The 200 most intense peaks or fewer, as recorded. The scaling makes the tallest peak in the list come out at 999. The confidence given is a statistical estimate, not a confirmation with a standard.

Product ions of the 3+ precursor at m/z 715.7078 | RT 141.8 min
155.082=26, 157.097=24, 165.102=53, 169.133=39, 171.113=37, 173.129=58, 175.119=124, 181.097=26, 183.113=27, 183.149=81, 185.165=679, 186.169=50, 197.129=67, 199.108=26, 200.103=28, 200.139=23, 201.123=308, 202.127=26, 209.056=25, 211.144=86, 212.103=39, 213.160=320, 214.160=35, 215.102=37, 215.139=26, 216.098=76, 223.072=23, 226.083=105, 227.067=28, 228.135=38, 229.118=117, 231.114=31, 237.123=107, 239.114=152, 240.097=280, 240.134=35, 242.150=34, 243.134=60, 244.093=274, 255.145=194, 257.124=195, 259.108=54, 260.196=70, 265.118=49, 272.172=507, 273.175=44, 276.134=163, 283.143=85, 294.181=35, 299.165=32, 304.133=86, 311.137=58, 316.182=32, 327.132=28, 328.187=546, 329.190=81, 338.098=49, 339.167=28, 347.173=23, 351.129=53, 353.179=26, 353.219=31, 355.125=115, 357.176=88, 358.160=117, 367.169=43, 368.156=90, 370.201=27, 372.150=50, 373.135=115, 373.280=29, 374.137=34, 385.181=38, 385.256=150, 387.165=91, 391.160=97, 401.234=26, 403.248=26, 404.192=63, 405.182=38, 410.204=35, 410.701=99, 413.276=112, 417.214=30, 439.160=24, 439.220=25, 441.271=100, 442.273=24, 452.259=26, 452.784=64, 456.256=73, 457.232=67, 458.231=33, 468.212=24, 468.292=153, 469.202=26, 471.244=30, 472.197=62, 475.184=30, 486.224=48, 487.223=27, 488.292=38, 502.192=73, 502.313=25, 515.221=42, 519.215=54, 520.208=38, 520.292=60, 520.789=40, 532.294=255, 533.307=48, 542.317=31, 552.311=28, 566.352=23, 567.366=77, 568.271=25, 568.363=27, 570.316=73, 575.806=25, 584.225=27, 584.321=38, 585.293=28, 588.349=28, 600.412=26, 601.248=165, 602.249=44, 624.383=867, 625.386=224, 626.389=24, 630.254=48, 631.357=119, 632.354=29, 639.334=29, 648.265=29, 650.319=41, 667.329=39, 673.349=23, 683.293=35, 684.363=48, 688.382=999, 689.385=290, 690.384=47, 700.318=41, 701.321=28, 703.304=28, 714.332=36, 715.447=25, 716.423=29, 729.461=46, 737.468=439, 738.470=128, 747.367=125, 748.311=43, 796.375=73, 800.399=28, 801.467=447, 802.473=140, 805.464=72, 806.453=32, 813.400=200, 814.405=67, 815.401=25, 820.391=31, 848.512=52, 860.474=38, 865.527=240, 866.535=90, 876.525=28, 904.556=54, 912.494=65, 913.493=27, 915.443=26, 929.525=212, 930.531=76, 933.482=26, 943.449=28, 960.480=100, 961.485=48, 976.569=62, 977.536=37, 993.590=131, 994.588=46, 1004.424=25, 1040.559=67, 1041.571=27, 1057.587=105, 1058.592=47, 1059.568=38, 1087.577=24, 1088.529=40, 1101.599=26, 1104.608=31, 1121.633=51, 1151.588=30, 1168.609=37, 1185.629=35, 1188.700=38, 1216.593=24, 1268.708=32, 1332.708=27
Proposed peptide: LVDIENEFQQQLGVM[+15.9949]IPR [near certain]
Error: +3.7 ppm; Backbone bonds with an ion: 15 of 17; Species: Caenorhabditis elegans; Measured neutral mass: 2144.102 Da; Stretches of unproven order: L1-V2, F8-Q9
Ion assignments:
175.119: y(1)
272.172: y(2)
385.256: y(3)
532.294: y(4)
631.357: y(5)
316.182: y(5)++
688.382: y(6)
801.467: y(7)
401.234: y(7)++
929.525: y(8)
1057.587: y(9)
1332.708: y(11)
213.160: b(2)
328.187: b(3)
441.271: b(4)
570.316: b(5)
684.363: b(6)
813.400: b(7)
1088.529: b(9)
1216.593: b(10)
255.145: y(2)-NH3
468.292: y(4)-CH4SO
567.366: y(5)-CH4SO
624.383: y(6)-CH4SO
737.468: y(7)-CH4SO
865.527: y(8)-CH4SO
912.494: y(8)-NH3
993.590: y(9)-CH4SO
1040.559: y(9)-NH3
1168.609: y(10)-NH3
1268.708: y(11)-CH4SO
667.329: b(6)-NH3
796.375: b(7)-NH3
943.449: b(8)-NH3
185.165: a(2)
413.276: a(4)
542.317: a(5)
157.097: GV internal
171.113: LG internal
183.149: IP-CO internal
201.123: DI-CO internal
211.144: IP internal
215.102: VD internal
215.139: IE-CO internal
216.098: EN-CO internal
226.083: EN-H2O internal
229.118: DI internal
242.150: QL internal
243.134: IE internal
244.093: EN internal
257.124: QQ internal
276.134: FQ internal
304.133: GVM[+15.9949] internal
339.167: IEN-H2O internal
355.125: ENE-H2O internal
357.176: IEN internal
358.160: DIE internal
373.135: ENE internal
385.181: QQQ internal
391.160: NEF internal
404.192: FQQ internal
417.214: LGVM[+15.9949] internal
457.232: VDIE internal
520.208: ENEF internal
186.169: a(2) M+1
202.127: DI-CO internal M+1
273.175: y(2) M+1
329.190: b(3) M+1
374.137: ENE internal M+1
442.273: b(4) M+1
458.231: VDIE internal M+1
625.386: y(6)-CH4SO M+1
626.389: y(6)-CH4SO M+2
689.385: y(6) M+1
690.384: y(6) M+2
738.470: y(7)-CH4SO M+1
802.473: y(7) M+1
814.405: b(7) M+1
815.401: b(7) M+2
866.535: y(8)-CH4SO M+1
913.493: y(8)-NH3 M+1
930.531: y(8) M+1
994.588: y(9)-CH4SO M+1
1041.571: y(9)-NH3 M+1
1058.592: y(9) M+1

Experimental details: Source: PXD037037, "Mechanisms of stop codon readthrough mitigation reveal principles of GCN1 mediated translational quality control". The study covers Caenorhabditis elegans and Homo sapiens. The protease used was trypsin. Run on Q Exactive HF, fragmented with HCD.